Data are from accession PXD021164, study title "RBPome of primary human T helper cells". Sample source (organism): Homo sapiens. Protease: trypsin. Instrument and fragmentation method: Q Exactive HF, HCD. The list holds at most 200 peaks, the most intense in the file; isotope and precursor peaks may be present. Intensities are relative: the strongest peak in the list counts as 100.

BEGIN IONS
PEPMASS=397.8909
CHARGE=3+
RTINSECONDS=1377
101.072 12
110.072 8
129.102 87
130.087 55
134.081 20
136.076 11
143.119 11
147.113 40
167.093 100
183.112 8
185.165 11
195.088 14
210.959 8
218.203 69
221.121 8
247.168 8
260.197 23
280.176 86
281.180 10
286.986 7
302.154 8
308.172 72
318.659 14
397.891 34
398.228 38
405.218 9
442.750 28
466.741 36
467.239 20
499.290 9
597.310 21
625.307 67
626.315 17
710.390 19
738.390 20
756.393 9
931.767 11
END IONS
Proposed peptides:
1. H(+57.02)IPANRGEIK, 55%
2. (+57.02)-HIPANRGEIK, 35%
These differ only in where the modification sits.
Observed mass: 1190.651 Da
Annotated peaks (top candidate):
m/z 110.072: immonium H
m/z 129.102: y1-H2O
m/z 130.087: y1-NH3
m/z 147.113: y1
m/z 167.093: a1
m/z 260.197: y2
m/z 280.176: a2
m/z 281.180: a2 M+1
m/z 308.172: b2
m/z 397.891: p³⁺
m/z 398.228: p³⁺ M+1
m/z 405.218: b3
m/z 442.750: y8²⁺
m/z 466.741: b8²⁺
m/z 467.239: b8²⁺ M+1
m/z 499.290: y9²⁺
m/z 625.307: internal PANRGE
m/z 626.315: internal PANRGE M+1